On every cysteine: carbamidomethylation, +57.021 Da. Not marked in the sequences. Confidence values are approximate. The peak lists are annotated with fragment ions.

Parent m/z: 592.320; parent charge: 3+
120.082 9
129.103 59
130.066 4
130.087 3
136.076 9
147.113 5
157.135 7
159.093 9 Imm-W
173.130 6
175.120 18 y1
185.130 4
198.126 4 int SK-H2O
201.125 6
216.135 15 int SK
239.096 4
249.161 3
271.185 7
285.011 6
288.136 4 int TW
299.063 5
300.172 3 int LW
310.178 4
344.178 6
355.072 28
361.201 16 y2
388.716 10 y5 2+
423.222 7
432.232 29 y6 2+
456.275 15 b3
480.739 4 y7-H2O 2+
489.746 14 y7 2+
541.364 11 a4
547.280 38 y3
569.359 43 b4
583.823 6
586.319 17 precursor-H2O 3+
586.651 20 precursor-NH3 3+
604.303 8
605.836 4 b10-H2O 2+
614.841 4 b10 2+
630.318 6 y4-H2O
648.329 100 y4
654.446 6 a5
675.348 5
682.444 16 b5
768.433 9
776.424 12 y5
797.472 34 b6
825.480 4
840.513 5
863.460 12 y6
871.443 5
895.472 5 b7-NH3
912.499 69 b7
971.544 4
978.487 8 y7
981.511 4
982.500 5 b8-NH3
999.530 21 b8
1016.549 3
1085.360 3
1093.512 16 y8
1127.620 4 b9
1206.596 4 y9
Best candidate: RLWLLDDSKTWWR
Reliability: firm
Next best: none close
Elemental formula: C84H123N23O20 | Intensity explained: 71% | Precursor neutral mass: 1773.938 Da

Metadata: Derived from Homo sapiens. The fragmentation method was HCD.